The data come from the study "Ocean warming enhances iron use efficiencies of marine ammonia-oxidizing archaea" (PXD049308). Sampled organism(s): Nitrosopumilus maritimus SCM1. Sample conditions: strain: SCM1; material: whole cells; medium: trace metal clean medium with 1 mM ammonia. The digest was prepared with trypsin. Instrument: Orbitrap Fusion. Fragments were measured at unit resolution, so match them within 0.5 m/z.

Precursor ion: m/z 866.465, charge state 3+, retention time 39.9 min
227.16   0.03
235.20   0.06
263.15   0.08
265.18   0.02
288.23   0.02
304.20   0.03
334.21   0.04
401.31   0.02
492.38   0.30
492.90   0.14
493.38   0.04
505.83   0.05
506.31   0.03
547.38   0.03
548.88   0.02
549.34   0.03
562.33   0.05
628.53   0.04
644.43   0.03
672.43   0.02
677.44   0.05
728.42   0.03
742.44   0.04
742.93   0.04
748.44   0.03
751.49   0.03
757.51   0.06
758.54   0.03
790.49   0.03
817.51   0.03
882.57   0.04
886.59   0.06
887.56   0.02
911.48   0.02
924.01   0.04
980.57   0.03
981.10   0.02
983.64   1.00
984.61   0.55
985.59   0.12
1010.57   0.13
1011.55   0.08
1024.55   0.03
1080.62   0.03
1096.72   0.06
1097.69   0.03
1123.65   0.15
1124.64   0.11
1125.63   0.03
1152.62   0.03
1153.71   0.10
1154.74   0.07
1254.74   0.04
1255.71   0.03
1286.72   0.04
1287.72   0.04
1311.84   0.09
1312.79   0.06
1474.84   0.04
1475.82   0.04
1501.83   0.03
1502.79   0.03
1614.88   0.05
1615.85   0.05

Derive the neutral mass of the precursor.
A neutral mass of 2596.373 Da follows from (m/z − 1.00728) × 3.

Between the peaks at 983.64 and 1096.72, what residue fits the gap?
The gap equals 113.08 and corresponds to leucine or isoleucine (L/I), which has a residue mass of 113.08.

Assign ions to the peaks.
- 288.23: y2 +LR
- 401.31: y3 +I
- 628.53: y5 +NL
- 757.51: y6 +E
- 886.59: y7 +E
- 983.64: y8 +P
- 492.38: y8(2+)
- 1096.72: y9 +L
- 548.88: y9(2+)
- 1153.71: y10 +G
- 1254.74: y11 +T
- 1311.84: y12 +G
- 1474.84: y13 +Y
- 263.15: b2 +VY
- 334.21: b3 +A
- 882.57: b8
- 1010.57: b9 +Q
- 505.83: b9(2+)
- 1123.65: b10 +I
- 562.33: b10(2+)
- 1286.72: b11 +Y
- 672.43: b12(2+) +G
- 1501.83: b14 +TG
- 1614.88: b15 +L
- 742.44: b14-H2O(2+)
- 235.20: a2
- 758.54: y6 iso1
- 887.56: y7 iso1
- 984.61: y8 iso1
- 1011.55: b9 iso1
- 1097.69: y9 iso1
- 1124.64: b10 iso1
- 1154.74: y10 iso1
- 1255.71: y11 iso1
- 1287.72: b11 iso1
- 1312.79: y12 iso1
- 1475.82: y13 iso1
- 1502.79: b14 iso1
- 1615.85: b15 iso1

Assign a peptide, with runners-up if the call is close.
{"VYAPSHNLQIYGTGLPEENLILR": "secure"}

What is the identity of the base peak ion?
The peak at m/z 983.64 comes from y8, that is, the last 8 residues (PEENLILR), charge 1+.

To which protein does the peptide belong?
Uncharacterized protein (Nmar_1546, A9A4Y8), residues 43 to 65.

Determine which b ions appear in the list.
b2, b3, b8, b9, b10, b11, b12, b14 and b15.